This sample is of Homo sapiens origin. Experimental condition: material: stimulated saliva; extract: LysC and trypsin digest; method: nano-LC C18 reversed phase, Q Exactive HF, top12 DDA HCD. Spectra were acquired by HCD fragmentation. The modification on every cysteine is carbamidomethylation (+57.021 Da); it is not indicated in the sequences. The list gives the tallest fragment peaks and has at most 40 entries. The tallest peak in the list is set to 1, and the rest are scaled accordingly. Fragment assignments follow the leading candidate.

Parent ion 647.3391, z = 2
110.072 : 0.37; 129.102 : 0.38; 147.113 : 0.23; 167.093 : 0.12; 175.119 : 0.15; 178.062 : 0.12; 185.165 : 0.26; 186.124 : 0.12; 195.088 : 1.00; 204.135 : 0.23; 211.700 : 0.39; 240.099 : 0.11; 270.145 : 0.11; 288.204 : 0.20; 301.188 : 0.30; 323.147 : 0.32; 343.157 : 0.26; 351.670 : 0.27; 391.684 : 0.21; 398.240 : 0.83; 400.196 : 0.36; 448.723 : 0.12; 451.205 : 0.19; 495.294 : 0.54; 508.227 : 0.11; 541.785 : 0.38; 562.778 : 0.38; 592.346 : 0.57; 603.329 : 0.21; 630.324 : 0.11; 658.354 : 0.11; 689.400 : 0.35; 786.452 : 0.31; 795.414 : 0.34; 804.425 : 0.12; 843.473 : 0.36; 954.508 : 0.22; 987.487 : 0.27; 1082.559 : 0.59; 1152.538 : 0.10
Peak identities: y1 +K 147.113; y2 +G 204.135; y3 +P 301.188; y4 +P 398.240; y5 +P 495.294; y6 +P 592.346; y7 +P 689.400; y8 +P 786.452; y9 +G 843.473; b2 +GH 195.088; b3 +Q 323.147; b4 +Q 451.205; b5 +G 508.227; b7 2+ +PP 351.670; b8 2+ +P 400.196; b9 2+ +P 448.723; y1-H2O 129.102; y2-H2O 186.124; y10-NH3 954.508; y11-NH3 1082.559; y11-NH3 2+ 541.785; b7-NH3 2+ 343.157; b8-NH3 2+ 391.684; a2 167.093; imm(H) 110.072
ID: GHQQGPPPPPPGK
Certainty: firm
Modifications: none | Chemical formula: C58H88N18O16 | Calculated mass: 1292.6626 Da | Intensity explained: 75% | Protein match: Salivary acidic proline-rich phosphoprotein 1/2 (PRH1, P02810) | Taxon: Homo sapiens | Residues the ladder does not order: G1-H2